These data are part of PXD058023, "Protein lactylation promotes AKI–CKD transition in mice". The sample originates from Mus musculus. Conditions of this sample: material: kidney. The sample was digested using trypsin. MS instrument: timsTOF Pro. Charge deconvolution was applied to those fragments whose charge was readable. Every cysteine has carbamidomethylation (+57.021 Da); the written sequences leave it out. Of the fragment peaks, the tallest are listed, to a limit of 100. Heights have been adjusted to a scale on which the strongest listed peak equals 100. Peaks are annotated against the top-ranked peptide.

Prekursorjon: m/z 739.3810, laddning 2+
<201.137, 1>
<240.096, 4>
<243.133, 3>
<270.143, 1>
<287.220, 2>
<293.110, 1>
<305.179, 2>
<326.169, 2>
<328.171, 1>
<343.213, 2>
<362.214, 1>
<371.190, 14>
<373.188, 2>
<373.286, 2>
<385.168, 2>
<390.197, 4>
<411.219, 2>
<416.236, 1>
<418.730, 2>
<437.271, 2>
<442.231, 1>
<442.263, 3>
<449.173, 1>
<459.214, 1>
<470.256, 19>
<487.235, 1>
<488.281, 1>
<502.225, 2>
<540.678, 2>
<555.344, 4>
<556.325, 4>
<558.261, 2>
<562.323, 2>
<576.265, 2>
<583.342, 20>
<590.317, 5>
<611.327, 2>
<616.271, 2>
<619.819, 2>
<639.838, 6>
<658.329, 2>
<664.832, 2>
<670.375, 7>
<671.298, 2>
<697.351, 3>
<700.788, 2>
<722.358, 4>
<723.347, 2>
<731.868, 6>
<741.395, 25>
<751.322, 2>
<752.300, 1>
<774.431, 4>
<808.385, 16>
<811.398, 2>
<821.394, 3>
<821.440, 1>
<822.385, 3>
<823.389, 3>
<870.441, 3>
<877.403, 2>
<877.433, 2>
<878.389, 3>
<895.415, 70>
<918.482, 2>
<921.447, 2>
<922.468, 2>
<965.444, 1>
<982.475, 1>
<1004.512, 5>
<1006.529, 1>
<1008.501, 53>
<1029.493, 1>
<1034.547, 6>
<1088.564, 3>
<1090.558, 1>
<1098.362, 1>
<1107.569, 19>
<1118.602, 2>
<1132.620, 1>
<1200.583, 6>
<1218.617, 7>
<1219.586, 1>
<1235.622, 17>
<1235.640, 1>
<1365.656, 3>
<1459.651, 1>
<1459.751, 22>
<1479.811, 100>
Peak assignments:
390.197  y3
590.317  y4
808.385  y6
895.415  y7
1008.501  y8
1107.569  y9
1235.622  y10
243.133  b2
371.190  b3
470.256  b4
583.342  b5
670.375  b6
1088.564  b9
877.403  y7-H2O
878.389  y7-NH3
870.441  b8-H2O
1200.583  b10-NH3
442.263  a4
555.344  a5
Top hit: LEQVLSSMK[Lactyl]ENK (prob. 90%)
Modified residues: lactylation on K9
Chemical formula: C62H108N16O23S
Calculated mass: 1476.7494 Da
Error: -1.3 ppm
Matched intensity: 48%
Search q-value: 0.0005